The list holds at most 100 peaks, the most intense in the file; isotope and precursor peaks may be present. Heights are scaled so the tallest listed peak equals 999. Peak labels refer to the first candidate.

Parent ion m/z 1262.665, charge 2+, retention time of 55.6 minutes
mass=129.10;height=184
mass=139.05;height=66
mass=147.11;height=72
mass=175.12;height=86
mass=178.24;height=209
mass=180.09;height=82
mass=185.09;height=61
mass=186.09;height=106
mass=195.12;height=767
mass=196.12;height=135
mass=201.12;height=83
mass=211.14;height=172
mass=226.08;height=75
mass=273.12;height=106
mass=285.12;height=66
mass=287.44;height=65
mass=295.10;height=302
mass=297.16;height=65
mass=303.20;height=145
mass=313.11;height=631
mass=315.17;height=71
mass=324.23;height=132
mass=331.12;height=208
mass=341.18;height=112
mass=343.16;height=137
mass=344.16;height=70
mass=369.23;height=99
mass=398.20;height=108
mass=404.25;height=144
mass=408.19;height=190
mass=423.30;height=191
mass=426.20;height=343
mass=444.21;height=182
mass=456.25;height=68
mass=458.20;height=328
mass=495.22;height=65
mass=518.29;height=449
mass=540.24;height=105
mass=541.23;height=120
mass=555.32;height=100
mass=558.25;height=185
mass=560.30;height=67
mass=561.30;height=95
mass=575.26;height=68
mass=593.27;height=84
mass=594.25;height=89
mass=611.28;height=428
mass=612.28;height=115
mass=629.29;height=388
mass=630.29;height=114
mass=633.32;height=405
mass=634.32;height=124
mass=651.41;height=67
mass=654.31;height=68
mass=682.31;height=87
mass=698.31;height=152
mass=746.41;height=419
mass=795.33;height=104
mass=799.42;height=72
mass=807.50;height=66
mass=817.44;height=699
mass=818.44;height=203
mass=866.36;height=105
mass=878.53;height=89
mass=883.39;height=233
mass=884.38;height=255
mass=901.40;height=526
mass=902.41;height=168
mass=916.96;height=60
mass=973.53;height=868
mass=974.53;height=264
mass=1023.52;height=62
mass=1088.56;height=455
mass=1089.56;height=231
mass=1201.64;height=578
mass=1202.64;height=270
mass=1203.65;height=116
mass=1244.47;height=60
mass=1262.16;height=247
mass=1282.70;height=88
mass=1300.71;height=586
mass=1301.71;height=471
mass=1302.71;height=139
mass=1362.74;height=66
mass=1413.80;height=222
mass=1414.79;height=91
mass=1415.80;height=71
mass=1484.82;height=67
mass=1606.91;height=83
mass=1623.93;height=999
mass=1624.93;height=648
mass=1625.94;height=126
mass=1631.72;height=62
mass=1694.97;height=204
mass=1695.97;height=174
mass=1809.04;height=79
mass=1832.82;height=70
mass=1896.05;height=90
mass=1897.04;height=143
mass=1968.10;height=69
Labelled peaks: y1-18 = 129.10, b2-18 = 139.05, y1 = 147.11, int NA = 186.09, int SL = 201.12, int PL = 211.14, b3-18 = 226.08, int NAS = 273.12, int SLN-18 = 297.16, y3 = 303.20, b4-18 = 313.11, int SLN = 315.17, int PLI = 324.23, b4 = 331.12, int LDN = 343.16, int ASNA = 344.16, y4 = 404.25, int PLIV = 423.30, b5-18 = 426.20, b5 = 444.21, y5 = 518.29, b6-18 = 540.24, b6-17 = 541.23, b6 = 558.25, b7-18 = 611.28, b7-18 13C = 612.28, b7 = 629.29, b7 13C = 630.29, y6 = 633.32, y6 13C = 634.32, int PLIVID = 651.41, b8-18 = 698.31, y7 = 746.41, y8-18 = 799.42, y8 = 817.44, y8 13C = 818.44, b10-18 = 883.39, b10 = 901.40, b10 13C = 902.41, y10 = 973.53, y10 13C = 974.53, y11 = 1088.56, y11 13C = 1089.56, y12 = 1201.64, y12 13C = 1202.64, y12 13C2 = 1203.65, y13-18 = 1282.70, y13 = 1300.71, y13 13C = 1301.71, y13 13C2 = 1302.71, y14 = 1413.80, y16-17 = 1606.91, y16 = 1623.93, y16 13C = 1624.93, y16 13C2 = 1625.94, y17 = 1694.97, y17 13C = 1695.97, y19 = 1896.05, y19 13C = 1897.04
Putative peptide: (+42.01)-GGSSLNASNAPLIVIDGVALDNTGVK
How sure: 80%
Lower-ranked matches: another sequence or form (20%)

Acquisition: Sample origin: Prevotella intermedia ATCC 25611 = DSM 20706. Sample details: strain: ATCC 25611; medium: brain-heart infusion and tryptic soy broth with hemin, vitamin K and cysteine; time: 24 h growth. The sample was digested using trypsin. Spectra from Orbitrap Fusion Lumos.